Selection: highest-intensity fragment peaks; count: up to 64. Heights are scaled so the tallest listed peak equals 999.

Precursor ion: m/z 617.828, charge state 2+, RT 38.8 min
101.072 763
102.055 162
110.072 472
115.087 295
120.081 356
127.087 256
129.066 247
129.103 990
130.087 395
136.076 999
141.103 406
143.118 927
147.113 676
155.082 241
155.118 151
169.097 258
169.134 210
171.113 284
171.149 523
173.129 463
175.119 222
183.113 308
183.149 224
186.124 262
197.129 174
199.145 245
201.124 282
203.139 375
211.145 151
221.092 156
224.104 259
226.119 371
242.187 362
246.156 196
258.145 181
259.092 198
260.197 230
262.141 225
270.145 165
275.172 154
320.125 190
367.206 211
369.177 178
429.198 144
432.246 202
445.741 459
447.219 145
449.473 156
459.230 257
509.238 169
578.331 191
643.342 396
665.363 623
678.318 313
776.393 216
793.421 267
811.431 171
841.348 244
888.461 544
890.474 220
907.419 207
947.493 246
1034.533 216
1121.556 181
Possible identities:
- LSSGPQSGNFLK (confidence 99%)
PTMs: none; Formula: C54H87N15O18; Monoisotopic mass: 1233.6354 Da; Explained intensity: 38%; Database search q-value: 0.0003; From protein: Caspase-1 (CASP1, Q9TV13); Residues the ladder does not order: G8-F10
Peak annotations:
* 147.11 = y1 +K
* 260.20 = y2 +L
* 578.33 = y5 +GNF
* 665.36 = y6 +S
* 793.42 = y7 +Q
* 890.47 = y8 +P
* 445.74 = y8^2
* 947.49 = y9 +G
* 1034.53 = y10 +S
* 1121.56 = y11 +S
* 201.12 = b2 +LS
* 129.10 = y1-18
* 130.09 = y1-17
* 242.19 = y2-18
* 776.39 = y7-17
* 183.11 = b2-18
* 270.15 = b3-18
* 173.13 = a2
* 101.07 = imm(Q)
* 120.08 = imm(F)
Another precursor seems to contribute: FHPDTGDAPVPAPVGDQK, charge 3, m/z 616.64; its peaks: y2 275.17, y4 447.22, y6 643.34, y8 811.43, b8 841.35

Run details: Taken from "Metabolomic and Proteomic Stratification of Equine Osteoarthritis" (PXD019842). The sample analysed here came from Equus caballus. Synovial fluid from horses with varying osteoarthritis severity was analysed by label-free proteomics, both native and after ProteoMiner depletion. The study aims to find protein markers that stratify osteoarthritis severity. The sample: material: synovial fluid; extract: ProteoMiner depleted. The protease used was trypsin. Acquired on Q Exactive.